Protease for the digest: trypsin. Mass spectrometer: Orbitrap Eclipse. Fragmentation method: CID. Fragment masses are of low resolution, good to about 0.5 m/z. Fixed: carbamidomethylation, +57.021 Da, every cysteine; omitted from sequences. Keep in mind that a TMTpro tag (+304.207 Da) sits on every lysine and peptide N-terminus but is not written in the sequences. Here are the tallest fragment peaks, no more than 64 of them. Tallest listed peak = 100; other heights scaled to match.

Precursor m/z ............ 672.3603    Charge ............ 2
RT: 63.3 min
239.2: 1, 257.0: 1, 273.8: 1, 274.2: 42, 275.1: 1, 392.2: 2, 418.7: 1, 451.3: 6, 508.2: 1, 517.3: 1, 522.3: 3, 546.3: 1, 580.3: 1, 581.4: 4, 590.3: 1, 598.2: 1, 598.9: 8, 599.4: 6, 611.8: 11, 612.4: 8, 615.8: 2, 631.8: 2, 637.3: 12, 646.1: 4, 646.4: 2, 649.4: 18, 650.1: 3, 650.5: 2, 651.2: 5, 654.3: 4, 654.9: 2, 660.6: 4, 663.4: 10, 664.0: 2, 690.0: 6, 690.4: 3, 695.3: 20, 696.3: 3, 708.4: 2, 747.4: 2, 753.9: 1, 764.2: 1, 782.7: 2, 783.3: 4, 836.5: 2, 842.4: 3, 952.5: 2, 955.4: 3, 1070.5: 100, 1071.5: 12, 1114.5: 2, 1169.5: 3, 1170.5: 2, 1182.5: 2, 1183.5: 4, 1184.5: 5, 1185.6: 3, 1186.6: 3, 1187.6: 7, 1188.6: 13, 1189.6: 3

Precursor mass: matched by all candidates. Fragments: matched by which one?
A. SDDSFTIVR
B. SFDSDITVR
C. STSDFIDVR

The answer is C.

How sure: 99%
Peak annotations: y2+ (274.2), y5+ (649.4), y8+ (952.5), b4+ (695.3), b5+ (842.4), b6+ (955.4), b7+ (1070.5), b8+ (1169.5), parent-H2O++ (663.4), b4+ isotope (696.3), b7+ isotope (1071.5), b8+ isotope (1170.5)